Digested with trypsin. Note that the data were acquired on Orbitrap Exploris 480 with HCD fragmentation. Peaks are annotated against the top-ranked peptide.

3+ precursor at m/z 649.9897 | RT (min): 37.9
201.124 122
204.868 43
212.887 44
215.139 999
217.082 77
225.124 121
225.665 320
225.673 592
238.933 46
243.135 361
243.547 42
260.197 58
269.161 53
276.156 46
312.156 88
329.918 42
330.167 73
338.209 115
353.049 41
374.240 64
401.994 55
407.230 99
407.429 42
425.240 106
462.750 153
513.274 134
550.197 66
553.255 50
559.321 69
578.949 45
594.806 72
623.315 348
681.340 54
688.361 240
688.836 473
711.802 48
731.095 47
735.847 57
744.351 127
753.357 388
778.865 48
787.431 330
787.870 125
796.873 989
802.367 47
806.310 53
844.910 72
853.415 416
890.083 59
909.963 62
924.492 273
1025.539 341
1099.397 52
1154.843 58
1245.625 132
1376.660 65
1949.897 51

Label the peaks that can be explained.
a2 215.139 | y15²⁺ 796.873 | y13²⁺ 688.836 | y16²⁺ 853.415 | y14²⁺ 753.357 | b2 243.135 | y12²⁺ 623.315 | y10 1025.539 | y8 787.431 | y9 924.492 | y7 688.361 | y9²⁺ 462.750 | y10²⁺ 513.274 | y12 1245.625 | y14-H2O²⁺ 744.351 | b14²⁺ 787.870 | internal LS 201.124 | b2-H2O 225.124 | b3-H2O 338.209 | b4-H2O 425.240 | internal LSE-H2O 312.156 | internal SE 217.082 | internal LSE 330.167 | y16-NH3²⁺ 844.910 | y11²⁺ 594.806 | y6 559.321 | y13 1376.660 | y4 374.240 | y17²⁺ 909.963 | y2 260.197

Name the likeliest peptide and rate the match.
EILSEMGYTHVENAGGLK - 99%

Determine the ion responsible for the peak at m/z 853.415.
m/z 853.415 corresponds to y16²⁺, i.e. the last 16 residues (LSEMGYTHVENAGGLK), charge 2+.